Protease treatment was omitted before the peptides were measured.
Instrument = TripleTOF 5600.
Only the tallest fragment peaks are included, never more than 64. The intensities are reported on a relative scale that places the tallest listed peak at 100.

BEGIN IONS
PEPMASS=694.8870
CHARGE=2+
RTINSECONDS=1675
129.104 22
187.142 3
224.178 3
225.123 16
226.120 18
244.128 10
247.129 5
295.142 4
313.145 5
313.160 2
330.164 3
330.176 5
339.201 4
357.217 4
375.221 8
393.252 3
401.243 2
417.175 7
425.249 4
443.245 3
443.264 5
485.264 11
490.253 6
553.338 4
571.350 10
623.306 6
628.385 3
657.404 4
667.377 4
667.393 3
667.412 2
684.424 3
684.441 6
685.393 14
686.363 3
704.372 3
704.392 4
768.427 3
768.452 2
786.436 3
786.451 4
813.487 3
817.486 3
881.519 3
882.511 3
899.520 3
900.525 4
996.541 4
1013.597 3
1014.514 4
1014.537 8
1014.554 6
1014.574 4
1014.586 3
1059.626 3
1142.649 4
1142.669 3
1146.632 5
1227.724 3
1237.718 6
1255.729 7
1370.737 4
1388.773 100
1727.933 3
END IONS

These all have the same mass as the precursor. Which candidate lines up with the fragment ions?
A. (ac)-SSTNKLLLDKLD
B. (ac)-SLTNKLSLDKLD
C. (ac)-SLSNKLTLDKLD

The answer is C.

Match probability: 0.99
Peak identities:
  1388.773 precursor
  225.123 b2-H2O
  685.393 b6
  375.221 y3
  1255.729 b11
  1237.718 b11-H2O
  1014.554 b9
  490.253 y4
  247.129 y2
  443.264 int(LSNK)
  1146.632 y10
  330.176 int(SNK)
  667.377 b6-H2O
  704.392 y6
  1142.649 b10
  357.217 y3-H2O
  657.404 a6
  996.541 b9-H2O
  686.363 precursor-NH3 2+
  786.436 b7
  768.427 b7-H2O
  443.245 int(LTLD)
  330.164 b3
  881.519 b8-H2O
  817.486 y7
  1227.724 a11
  882.511 b8-NH3
  1059.626 y9
  628.385 b11 2+
  899.520 b8